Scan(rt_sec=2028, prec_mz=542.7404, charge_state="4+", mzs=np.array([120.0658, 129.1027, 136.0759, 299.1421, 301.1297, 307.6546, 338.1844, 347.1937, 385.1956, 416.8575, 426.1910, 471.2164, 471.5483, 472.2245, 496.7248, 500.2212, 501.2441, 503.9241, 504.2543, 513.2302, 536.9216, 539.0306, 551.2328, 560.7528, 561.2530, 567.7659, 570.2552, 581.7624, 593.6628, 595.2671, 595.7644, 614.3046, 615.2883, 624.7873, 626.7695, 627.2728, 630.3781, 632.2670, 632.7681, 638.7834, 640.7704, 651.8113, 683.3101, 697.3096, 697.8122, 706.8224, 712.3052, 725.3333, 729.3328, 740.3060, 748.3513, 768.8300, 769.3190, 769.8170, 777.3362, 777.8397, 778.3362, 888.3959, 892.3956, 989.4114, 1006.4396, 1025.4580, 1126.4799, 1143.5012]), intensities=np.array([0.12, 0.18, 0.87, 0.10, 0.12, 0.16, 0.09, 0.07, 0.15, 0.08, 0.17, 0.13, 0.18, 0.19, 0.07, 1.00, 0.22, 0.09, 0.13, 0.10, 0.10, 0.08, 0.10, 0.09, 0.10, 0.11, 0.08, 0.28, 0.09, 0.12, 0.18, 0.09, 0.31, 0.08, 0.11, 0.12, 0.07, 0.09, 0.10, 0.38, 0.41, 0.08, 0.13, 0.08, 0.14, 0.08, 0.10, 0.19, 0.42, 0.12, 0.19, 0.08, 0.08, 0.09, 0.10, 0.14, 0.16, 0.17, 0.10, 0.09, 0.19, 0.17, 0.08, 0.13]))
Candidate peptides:
* DGRGGGPQYHHNYNNYRY [almost certain, 99%]
Modifications: none; Elemental formula: C94H126N32O29; Mass error: -2.0 ppm; Intensity explained: 59%; Bonds covered: 11 of 17; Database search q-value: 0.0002; Source protein: Serine/arginine repetitive matrix protein 1-like (LOC113503657, A0A7E5WMZ1); Location: 683-700; Species: Trichoplusia ni; Observed mass: 2166.932 Da
Peak annotations: Y immonium (136.08), b(7) 2+ (299.14), internal YH (301.13), y(2) (338.18), b(12) 3+ (426.19), a(6) (472.22), b(6) (500.22), y(3) (501.24), b(10) 2+ (513.23), b(11) 2+ (581.76), y(4) (615.29), y(9)-NH3 2+ (632.27), y(9)-NH3 2+ isotope (632.77), b(12) 2+ (638.78), y(5)-NH3 (712.31), b(8) (725.33), y(5) (729.33), b(14)-NH3 2+ (768.83), b(14) 2+ (777.34), b(14) 2+ isotope (777.84), b(14) 2+ 2nd isotope (778.34), b(9) (888.40), y(6) (892.40), y(7)-NH3 (989.41), y(7) (1006.44), b(10) (1025.46), y(8)-NH3 (1126.48), y(8) (1143.50)

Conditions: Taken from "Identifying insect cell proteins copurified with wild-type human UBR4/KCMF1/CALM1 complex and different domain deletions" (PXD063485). The sample was obtained from Trichoplusia ni. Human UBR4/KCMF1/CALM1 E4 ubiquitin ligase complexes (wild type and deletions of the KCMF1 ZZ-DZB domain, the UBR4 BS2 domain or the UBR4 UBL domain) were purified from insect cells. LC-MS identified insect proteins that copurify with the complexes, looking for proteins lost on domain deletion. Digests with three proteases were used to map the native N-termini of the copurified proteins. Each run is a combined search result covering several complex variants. Sample details: strain: High Five cells; material: purified recombinant human UBR4/KCMF1/CALM1 complex with copurified insect proteins; extract: HisTrap affinity and size-exclusion purification. Digestion: Asp-N. The peptide ions were fragmented by HCD; the mass spectrometer was Orbitrap Exploris 480.